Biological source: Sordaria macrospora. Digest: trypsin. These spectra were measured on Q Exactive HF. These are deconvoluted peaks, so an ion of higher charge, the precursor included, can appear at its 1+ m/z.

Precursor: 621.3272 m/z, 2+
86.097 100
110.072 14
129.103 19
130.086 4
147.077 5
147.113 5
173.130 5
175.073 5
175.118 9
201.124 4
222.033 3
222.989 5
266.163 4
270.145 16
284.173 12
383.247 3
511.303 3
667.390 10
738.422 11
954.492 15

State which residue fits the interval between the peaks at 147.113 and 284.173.
The gap equals 137.060 and corresponds to histidine (H), which has a residue mass of 137.059.

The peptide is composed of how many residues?
12 amino acid residues.

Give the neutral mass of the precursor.
M = (m/z − 1.00728) × 2 = 1240.640 Da.

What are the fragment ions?
86.097 -> immonium L/I; 110.072 -> immonium H; 129.103 -> y1-H2O; 130.086 -> y1-NH3; 147.077 -> a2; 147.113 -> y1; 173.130 -> int. SI-CO; 175.073 -> b2; 201.124 -> int. SI; 266.163 -> y2-H2O; 270.145 -> b3-H2O; 284.173 -> y2; 383.247 -> y3; 511.303 -> y4; 667.390 -> y6; 738.422 -> y7; 954.492 -> y9

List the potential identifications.
SSISEAGVQVHK
Conf.: 0.99
Lower-ranked matches: none

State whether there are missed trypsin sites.
No.